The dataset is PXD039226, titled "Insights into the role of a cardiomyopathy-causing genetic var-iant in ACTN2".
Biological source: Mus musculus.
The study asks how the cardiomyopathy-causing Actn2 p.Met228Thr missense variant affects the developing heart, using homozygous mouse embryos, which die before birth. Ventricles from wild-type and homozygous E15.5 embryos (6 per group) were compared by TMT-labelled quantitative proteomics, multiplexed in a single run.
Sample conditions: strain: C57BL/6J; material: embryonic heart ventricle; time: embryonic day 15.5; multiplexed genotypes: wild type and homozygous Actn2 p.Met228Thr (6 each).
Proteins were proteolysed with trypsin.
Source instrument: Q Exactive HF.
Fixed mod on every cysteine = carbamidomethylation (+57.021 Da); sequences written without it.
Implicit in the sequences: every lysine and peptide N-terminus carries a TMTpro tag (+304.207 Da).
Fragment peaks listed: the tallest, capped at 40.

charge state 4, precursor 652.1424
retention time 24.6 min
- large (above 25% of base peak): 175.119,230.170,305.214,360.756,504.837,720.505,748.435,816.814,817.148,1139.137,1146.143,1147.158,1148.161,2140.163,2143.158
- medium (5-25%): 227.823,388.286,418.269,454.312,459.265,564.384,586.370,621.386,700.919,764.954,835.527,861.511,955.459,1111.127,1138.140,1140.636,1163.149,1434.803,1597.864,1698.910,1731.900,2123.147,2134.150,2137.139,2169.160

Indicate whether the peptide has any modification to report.
Negative.

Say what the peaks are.
* 175.119 = y1 +R
* 720.505 = y3 +LK
* 360.756 = y3^2
* 835.527 = y4 +D
* 418.269 = y4^2
* 1434.803 = y9
* 1597.864 = y10 +Y
* 1698.910 = y11 +T
* 454.312 = b3^2 +GKL
* 504.837 = b4^2 +T
* 586.370 = b5^2 +Y
* 700.919 = b7^2 +TQ
* 764.954 = b8^2 +Q
* 305.214 = intact tag

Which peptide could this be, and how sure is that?
GKLTYTQQLEDLKR
Confidence in the match: very strong
Close rivals: none found

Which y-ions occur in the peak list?
y1, y3, y4, y9, y10 and y11.

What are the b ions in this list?
b3, b4, b5, b7 and b8.